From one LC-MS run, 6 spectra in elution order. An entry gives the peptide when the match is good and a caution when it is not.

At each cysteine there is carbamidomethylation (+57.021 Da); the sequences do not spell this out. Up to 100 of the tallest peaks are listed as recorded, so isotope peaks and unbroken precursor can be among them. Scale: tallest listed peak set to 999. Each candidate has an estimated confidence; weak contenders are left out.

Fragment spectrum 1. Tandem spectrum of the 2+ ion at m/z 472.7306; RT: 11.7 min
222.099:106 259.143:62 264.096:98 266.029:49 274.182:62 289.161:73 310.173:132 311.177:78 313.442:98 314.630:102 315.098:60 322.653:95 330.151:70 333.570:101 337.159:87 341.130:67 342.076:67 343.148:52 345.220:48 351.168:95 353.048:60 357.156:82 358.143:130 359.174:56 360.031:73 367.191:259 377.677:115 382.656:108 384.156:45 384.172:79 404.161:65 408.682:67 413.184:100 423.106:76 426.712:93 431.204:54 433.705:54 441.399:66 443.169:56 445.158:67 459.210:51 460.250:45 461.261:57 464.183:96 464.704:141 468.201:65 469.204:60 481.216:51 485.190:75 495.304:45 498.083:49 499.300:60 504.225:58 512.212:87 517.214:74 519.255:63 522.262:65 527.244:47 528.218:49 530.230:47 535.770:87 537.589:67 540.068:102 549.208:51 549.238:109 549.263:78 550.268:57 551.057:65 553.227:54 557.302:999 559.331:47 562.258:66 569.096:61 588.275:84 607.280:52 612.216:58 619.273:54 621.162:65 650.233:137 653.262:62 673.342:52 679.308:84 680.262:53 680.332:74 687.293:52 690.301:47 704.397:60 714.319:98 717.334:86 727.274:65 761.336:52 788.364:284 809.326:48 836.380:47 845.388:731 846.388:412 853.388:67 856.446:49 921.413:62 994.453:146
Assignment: VGACPDAVR
How sure: 0.99
Other candidates: -
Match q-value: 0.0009
Order not shown by the fragments: V8-R9
Peaks accounted for: 274.182 = y2, 345.220 = y3, 359.174 = y6^2+, 460.250 = y4, 557.302 = y5, 653.262 = b7-H2O, 717.334 = y6, 788.364 = y7, 845.388 = y8, 846.388 = y8 isotope

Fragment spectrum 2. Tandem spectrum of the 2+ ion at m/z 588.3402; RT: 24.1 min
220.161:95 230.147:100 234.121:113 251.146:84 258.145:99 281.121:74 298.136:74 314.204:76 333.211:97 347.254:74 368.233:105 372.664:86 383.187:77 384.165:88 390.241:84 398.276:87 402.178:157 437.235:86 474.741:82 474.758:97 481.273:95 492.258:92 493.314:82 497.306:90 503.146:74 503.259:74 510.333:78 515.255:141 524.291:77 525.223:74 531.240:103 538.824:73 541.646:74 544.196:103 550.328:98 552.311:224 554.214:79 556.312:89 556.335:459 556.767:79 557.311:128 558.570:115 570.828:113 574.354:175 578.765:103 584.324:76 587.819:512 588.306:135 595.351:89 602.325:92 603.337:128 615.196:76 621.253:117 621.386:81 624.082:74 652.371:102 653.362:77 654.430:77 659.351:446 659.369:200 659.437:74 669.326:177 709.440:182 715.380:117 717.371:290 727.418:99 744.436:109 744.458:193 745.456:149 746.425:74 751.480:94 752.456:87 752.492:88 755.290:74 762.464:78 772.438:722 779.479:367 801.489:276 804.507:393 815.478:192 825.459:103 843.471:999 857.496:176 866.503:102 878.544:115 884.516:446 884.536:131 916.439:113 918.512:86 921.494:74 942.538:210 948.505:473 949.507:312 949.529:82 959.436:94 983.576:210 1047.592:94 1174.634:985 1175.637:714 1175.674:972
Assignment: KVM[+15.9949]GGLGLAVSK
How sure: 0.99
Other candidates: -
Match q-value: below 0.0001
Order not shown by the fragments: G5-L6, S11-K12
Peaks accounted for: 258.145 = int AVS, 333.211 = y3, 474.758 = y10^2+, 524.291 = y11^2+, 556.335 = y6-H2O, 574.354 = y6, 584.324 = b6-H2O, 595.351 = b7-CH4SO, 602.325 = b6, 659.351 = b7, 727.418 = y8-NH3, 744.436 = a8, 744.458 = y8, 745.456 = y8 isotope, 772.438 = b8, 801.489 = y9, 815.478 = a9, 825.459 = b9-H2O, 843.471 = b9, 878.544 = b10-CH4SO, 884.516 = y10-CH4SO, 942.538 = b10, 948.505 = y10, 949.507 = y10 isotope, 983.576 = y11-CH4SO, 1047.592 = y11, 1175.674 = precursor

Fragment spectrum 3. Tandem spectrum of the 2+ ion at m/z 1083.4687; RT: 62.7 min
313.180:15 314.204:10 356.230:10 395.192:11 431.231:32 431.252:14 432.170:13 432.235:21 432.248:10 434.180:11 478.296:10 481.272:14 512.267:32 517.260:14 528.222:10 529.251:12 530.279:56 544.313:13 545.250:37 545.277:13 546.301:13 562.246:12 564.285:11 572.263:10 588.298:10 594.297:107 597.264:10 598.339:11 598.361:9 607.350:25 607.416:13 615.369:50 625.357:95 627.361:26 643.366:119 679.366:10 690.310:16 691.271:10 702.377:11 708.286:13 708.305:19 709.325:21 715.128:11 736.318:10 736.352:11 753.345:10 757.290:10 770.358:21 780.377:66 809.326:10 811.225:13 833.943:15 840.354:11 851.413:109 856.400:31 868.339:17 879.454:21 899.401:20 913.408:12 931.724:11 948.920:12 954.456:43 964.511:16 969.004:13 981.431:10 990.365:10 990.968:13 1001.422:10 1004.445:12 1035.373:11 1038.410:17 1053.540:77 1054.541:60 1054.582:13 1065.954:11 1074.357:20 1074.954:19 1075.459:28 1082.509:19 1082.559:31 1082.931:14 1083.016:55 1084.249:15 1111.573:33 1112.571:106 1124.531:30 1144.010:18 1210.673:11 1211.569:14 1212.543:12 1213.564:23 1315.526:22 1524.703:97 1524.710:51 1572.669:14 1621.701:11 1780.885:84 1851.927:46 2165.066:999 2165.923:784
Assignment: TSQDIYCSSCLAWYQQR
How sure: 0.90
Other candidates: -
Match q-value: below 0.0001
Order not shown by the fragments: T1-D4, Q15-R17
Peaks accounted for: 431.231 = y3, 432.170 = b4, 517.260 = a5, 528.222 = b5-NH3, 545.250 = b5, 594.297 = y4, 690.310 = b6-H2O, 708.305 = b6, 780.377 = y5, 840.354 = a7, 851.413 = y6, 868.339 = b7, 964.511 = y7, 1074.954 = precursor-NH3^2+, 1075.459 = precursor-NH3^2+ isotope, 1124.531 = y8, 1211.569 = y9, 1315.526 = b11, 1572.669 = b13, 1621.701 = y12, 2165.923 = precursor
Likely interfering peptide: VLTESIPCGTTESICSTAIK [z=2] - 530.279 = b5, 643.366 = b6, 879.454 = y8, 1524.703 = y14

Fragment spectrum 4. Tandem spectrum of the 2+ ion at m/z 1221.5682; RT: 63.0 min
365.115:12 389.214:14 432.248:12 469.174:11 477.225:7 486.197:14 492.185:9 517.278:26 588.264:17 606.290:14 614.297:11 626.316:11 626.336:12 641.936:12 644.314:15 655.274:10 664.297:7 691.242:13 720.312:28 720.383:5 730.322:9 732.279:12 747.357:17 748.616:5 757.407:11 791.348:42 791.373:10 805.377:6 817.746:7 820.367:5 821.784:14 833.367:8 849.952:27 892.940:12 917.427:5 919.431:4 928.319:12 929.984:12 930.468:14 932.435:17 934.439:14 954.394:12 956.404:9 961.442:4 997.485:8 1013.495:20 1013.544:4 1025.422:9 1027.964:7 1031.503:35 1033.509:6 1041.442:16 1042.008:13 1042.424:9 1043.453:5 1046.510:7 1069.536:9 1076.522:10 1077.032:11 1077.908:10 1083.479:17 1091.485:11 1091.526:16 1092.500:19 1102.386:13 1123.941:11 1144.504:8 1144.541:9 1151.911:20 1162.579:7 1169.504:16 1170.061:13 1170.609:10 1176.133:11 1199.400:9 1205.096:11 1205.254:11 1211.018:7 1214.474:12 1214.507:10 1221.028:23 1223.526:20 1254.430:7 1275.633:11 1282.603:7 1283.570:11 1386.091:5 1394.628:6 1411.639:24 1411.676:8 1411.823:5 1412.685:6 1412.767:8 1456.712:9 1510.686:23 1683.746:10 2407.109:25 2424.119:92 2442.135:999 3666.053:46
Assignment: FIQQNDSVVELQSYADQESNK
How sure: 0.90
Other candidates: -
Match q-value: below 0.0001
Order not shown by the fragments: F1-I2, N5-S7, D16-Q17, E18-K21
Peaks accounted for: 389.214 = b3, 477.225 = y4, 517.278 = b4, 588.264 = y5-NH3, 614.297 = b5-NH3, 720.312 = y6, 791.348 = y7, 805.377 = y14^2+, 833.367 = b7, 932.435 = b8, 954.394 = y8, 1013.495 = b9-H2O, 1031.503 = b9, 1041.442 = y9, 1091.485 = y19^2+, 1169.504 = y10, 1282.603 = y11, 1411.639 = y12, 1510.686 = y13, 2442.135 = precursor

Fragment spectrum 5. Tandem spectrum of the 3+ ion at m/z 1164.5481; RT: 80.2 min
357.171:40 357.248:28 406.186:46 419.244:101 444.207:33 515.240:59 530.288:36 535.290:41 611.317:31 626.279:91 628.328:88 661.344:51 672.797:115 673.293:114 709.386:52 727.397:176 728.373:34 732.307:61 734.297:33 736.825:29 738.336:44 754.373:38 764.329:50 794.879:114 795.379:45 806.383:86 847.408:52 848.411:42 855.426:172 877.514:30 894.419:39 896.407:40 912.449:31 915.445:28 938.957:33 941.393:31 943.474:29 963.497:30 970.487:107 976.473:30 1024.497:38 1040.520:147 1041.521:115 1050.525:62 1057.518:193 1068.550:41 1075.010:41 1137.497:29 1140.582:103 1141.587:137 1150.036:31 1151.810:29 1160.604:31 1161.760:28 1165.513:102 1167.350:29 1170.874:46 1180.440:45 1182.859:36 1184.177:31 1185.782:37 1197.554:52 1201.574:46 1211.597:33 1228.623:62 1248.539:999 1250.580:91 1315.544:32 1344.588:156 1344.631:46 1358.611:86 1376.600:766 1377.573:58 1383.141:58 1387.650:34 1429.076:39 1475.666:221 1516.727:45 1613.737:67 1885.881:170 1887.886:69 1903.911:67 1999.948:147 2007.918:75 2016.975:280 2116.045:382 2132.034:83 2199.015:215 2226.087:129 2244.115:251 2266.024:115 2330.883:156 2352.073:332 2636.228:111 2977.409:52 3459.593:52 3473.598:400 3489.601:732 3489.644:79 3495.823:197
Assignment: EQVSALVENAVSGNSM[+15.9949]GTLIVQPSGCGEQNMIR
How sure: 0.90
Other candidates: -
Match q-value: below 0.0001
Order not shown by the fragments: E1-V3, A10-V11, S12-L19, P23-C26, G27-E28, Q29-N30, M31-R33
Peaks accounted for: 357.171 = b3, 419.244 = y3, 444.207 = b4, 515.240 = b5, 628.328 = b6, 661.344 = y5, 709.386 = b7-H2O, 727.397 = b7, 738.336 = y13^2+, 794.879 = y14^2+, 795.379 = y14^2+ isotope, 847.408 = y7, 848.411 = y7 isotope, 970.487 = b9, 1024.497 = b10-NH3, 1140.582 = b11, 1141.587 = b11 isotope, 1248.539 = y11, 1358.611 = y12-H2O, 1376.600 = y12, 1383.141 = y26^2+, 1475.666 = y13, 1885.881 = b19-H2O, 1903.911 = b19, 1999.948 = b20-NH3, 2016.975 = b20, 2116.045 = b21, 2226.087 = b22-H2O, 2244.115 = b22, 2352.073 = y22, 2636.228 = y25, 2977.409 = y28

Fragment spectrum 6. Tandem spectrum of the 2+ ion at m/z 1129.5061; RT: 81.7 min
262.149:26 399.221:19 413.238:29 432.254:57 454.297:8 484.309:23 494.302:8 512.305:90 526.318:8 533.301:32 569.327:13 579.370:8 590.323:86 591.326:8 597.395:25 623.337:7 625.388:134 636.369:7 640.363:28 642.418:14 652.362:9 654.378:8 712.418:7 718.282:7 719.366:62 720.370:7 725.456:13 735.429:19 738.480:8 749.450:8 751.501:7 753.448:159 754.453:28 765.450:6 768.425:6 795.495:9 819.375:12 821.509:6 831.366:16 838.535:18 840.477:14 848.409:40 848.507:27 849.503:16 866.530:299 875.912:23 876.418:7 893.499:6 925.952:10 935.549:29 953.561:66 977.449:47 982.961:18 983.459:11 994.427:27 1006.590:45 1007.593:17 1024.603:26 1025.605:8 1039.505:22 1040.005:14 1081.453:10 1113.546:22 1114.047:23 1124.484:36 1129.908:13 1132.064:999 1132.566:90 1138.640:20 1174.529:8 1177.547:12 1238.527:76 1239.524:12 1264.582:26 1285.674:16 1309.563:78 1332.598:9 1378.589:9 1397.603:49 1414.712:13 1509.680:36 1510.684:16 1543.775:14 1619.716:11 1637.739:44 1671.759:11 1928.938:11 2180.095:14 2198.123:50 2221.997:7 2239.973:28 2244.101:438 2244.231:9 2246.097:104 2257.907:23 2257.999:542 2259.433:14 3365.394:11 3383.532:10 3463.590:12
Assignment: AGESCVNLYSPDLSWDSVMK
How sure: 0.60
Other candidates: -
Peaks accounted for: 718.282 = b7, 819.375 = y14-NH3^2+, 831.366 = b8, 994.427 = b9, 1081.453 = b10, 1177.547 = y10, 1264.582 = y11, 1637.739 = y14-NH3, 2257.999 = precursor

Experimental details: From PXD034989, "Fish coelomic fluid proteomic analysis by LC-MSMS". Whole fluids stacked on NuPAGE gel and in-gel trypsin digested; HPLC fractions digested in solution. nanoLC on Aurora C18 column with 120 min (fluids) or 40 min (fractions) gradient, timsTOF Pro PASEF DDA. Proteins were proteolysed with trypsin. The peptides were measured on timsTOF Pro.